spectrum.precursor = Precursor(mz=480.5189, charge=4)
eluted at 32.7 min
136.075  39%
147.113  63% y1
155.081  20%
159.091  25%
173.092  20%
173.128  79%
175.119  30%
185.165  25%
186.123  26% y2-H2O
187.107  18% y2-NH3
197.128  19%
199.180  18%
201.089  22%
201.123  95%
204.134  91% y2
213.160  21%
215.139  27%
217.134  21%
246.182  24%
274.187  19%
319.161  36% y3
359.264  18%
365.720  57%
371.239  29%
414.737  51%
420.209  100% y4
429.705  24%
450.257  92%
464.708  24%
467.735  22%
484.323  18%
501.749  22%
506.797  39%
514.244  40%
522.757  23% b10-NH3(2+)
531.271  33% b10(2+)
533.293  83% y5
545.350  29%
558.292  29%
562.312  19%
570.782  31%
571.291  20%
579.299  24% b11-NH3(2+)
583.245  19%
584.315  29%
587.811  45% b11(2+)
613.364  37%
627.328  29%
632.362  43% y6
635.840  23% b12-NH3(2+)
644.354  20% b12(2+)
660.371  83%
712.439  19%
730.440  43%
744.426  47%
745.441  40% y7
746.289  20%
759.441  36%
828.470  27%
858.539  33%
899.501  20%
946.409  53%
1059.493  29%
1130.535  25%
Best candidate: NGM(ox)RPGVPHVLLVITDGK
How sure: good, 90%
Modifications: oxidation on M3; Formula: C84H143N25O24S; Explained intensity: 29%; Bond coverage: 8 of 17; Measured neutral mass: 1918.046 Da; Stretches of unproven order: N1-V10

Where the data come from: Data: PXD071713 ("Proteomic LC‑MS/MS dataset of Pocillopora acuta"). The biological source of the sample is Pocillopora acuta. The digesting enzyme was trypsin. Fragmentation by HCD; spectra measured on Q Exactive HF.